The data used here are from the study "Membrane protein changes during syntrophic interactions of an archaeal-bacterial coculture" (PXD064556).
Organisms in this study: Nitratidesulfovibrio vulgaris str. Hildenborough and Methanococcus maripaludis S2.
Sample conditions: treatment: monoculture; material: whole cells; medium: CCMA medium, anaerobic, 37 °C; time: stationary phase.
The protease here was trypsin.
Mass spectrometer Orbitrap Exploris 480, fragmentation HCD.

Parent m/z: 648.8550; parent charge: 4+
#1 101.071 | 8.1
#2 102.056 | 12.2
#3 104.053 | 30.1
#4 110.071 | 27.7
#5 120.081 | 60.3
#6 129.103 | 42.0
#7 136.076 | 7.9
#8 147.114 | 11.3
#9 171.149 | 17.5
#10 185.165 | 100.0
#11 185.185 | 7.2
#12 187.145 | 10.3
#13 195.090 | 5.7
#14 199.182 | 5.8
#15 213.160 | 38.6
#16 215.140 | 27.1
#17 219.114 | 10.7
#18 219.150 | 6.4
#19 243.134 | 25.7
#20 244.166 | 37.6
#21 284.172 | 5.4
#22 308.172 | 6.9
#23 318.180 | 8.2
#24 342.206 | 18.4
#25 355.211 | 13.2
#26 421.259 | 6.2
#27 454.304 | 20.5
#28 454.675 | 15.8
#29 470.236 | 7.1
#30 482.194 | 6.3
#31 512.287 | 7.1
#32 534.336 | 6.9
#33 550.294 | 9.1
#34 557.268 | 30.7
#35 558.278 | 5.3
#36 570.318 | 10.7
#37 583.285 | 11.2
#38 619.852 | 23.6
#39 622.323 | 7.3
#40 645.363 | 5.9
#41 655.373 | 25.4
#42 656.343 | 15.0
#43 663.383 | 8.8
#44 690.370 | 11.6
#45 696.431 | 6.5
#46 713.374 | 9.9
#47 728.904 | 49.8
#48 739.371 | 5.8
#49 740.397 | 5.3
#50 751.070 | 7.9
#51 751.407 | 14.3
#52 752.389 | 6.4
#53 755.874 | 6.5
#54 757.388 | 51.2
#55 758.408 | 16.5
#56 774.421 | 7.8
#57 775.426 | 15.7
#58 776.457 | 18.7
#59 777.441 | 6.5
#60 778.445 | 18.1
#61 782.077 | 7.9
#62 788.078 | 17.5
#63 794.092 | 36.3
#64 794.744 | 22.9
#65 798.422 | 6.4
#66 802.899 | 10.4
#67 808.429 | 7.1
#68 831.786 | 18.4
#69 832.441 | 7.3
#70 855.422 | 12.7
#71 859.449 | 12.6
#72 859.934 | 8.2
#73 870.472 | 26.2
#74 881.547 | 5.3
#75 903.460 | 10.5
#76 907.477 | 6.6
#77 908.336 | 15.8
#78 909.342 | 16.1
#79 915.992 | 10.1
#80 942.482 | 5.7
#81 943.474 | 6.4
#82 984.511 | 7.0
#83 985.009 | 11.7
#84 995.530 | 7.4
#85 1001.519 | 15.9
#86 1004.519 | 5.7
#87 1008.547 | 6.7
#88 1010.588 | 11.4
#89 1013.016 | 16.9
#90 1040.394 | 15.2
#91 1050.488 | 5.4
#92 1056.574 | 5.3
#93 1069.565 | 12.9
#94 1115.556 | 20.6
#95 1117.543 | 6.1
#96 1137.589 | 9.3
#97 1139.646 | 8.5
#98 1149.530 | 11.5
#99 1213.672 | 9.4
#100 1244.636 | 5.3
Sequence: VLEIIGHLITMEKNMLTVSDAHK
Assignment confidence: almost certain
Also possible: none in contention
Intensity explained: 46%
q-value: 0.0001
Precursor neutral mass: 2591.391 Da
Annotated peaks:
102.056  immonium E
104.053  immonium M
110.071  immonium H
129.103  y1-18
147.114  y1
185.165  a2
213.160  b2
284.172  y2
308.172  internal IGH
342.206  b3
355.211  y3
421.259  internal IIGH
470.236  y4
557.268  y5
558.278  y10^2
622.323  y11^2
656.343  y6
713.374  y19^3
739.371  y7-18
751.070  y20^3
751.407  y20^3 isotope
757.388  y7
794.092  y21^3
802.899  y14^2
831.786  y22^3
859.449  y15^2
870.472  y8
907.477  y16-17^2
915.992  y16^2
984.511  y17^2
985.009  y17^2 isotope
1001.519  y9
1004.519  y18-17^2
1013.016  y18^2
1069.565  y19^2
1115.556  y10